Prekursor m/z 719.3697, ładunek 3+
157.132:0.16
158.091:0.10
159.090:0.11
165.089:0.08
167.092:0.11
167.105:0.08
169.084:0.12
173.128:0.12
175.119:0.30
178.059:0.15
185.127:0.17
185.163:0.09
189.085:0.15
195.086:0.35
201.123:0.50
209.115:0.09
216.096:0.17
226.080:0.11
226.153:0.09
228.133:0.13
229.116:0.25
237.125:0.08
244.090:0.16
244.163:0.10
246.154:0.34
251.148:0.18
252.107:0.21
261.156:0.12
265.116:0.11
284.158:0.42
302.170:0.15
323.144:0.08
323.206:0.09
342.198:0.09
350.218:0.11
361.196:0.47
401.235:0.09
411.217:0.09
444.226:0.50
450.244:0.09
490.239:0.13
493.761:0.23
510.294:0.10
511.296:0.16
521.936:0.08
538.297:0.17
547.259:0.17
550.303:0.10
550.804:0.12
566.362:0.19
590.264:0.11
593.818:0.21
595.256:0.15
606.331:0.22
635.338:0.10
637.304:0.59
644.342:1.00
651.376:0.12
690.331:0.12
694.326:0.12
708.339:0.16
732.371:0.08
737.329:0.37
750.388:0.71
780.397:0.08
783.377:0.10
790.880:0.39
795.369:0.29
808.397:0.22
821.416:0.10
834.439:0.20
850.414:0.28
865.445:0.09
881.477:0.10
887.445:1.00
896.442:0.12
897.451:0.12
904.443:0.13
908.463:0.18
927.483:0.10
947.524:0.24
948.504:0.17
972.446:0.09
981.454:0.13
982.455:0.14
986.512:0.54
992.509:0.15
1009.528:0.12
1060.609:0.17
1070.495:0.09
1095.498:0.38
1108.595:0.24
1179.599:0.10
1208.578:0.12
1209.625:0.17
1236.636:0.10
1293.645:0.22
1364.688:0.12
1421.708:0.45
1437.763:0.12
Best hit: SPNTQQGRTSIVHLFEWR (confidence 99%)
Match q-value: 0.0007; Neutral mass: 2155.087 Da; Residues whose order the peaks leave open: S1-R8
Fragment ions:
- y1-NH3+, 158.091
- immonium W, 159.090
- y1+, 175.119
- internal-TSI-H2O, 284.158
- internal-TSI, 302.170
- internal-IVH, 350.218
- y2+, 361.196
- internal-TSIV, 401.235
- y6++, 444.226
- y3+, 490.239
- y7++, 493.761
- y8++, 550.303
- y8++ isotope, 550.804
- y9++, 593.818
- y4+, 637.304
- y10++, 644.342
- y5-H2O+, 732.371
- y5+, 750.388
- y6+, 887.445
- y7+, 986.512

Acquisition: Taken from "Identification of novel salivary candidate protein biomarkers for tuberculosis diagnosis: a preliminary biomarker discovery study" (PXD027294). The biological source of the sample is Homo sapiens. Saliva from people presenting with symptoms suggestive of tuberculosis was profiled by label-free shotgun proteomics to find candidate diagnostic protein biomarkers. Eleven confirmed TB cases were age-matched with eleven patients with other respiratory diseases, and pooled TB and non-TB samples were also run. Salivary proteins methanol/chloroform precipitated, FASP trypsin digestion, C18 desalting; nanoLC C18 (60 min 6-40% acetonitrile gradient) on Q Exactive Orbitrap, top-10 data-dependent acquisition, positive mode. Experimental condition: material: saliva. The digesting enzyme was trypsin. Tandem mass spectra were obtained on Q Exactive by means of HCD fragmentation.